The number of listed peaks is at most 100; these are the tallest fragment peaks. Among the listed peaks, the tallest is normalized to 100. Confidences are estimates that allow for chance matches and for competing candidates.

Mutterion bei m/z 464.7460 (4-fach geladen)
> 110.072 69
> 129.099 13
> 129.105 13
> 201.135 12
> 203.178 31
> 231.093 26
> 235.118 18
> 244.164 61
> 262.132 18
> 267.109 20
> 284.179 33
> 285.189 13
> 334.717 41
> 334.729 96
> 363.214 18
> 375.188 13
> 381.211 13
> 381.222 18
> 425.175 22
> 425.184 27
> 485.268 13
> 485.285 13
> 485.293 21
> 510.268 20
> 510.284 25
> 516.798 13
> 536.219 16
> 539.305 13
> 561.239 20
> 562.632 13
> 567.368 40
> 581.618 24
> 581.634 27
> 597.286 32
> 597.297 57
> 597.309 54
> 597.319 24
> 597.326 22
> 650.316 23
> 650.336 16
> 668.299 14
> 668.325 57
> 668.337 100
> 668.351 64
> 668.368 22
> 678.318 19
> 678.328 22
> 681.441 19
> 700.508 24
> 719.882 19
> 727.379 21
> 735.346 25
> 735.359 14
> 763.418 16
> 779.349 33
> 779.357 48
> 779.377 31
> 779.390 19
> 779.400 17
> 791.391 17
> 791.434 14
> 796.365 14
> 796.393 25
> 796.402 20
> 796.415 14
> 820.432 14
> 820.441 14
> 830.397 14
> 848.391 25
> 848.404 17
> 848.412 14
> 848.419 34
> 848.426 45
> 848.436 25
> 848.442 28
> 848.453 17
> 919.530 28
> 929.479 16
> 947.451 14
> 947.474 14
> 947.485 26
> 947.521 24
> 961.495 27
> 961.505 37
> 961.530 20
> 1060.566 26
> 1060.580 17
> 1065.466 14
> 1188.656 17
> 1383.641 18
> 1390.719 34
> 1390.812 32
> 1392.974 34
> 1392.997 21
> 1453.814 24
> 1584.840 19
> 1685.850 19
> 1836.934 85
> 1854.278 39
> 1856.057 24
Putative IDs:
  IGTEGPHVGLVQASEHPK: very strong, 99%
Modified residues: none; Molecular formula: C81H130N24O26; Calculated monoisotopic mass: 1854.9588 Da; Backbone bonds with an ion: 12 of 17; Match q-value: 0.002; Protein match: Cochlin (COCH, O43405); Protein positions: 197-214; Measured neutral mass: 1854.955 Da
Assigned peaks: Imm-H = 110.072, y2 = 244.164, y3-H2O = 363.214, y3 = 381.222, internal ASEH = 425.175, y4 = 510.268, y16(3+) = 562.632, y17(3+) = 581.634, y5 = 597.297, y6-H2O = 650.316, y6 = 668.337, y14-NH3(2+) = 719.882, y7-NH3 = 779.377, b8 = 791.391, y7 = 796.393, a9 = 820.432, b9 = 848.426, b10 = 961.505, b11 = 1060.580, b12 = 1188.656, y15 = 1584.840, y16 = 1685.850

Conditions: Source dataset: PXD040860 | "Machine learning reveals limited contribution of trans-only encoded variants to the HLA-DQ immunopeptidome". Taxon: Homo sapiens. Sample details: run type: fraction series; strain: IHW09043; material: HLA-homozygous B lymphoblastoid cells; medium: RPMI with 15% fetal bovine serum and sodium pyruvate; extract: HLA-DQ-bound peptides (SPVL3 antibody affinity eluate); fraction: RP-HPLC fraction 18. Protease treatment was omitted before the peptides were measured. Instrument | TripleTOF 5600.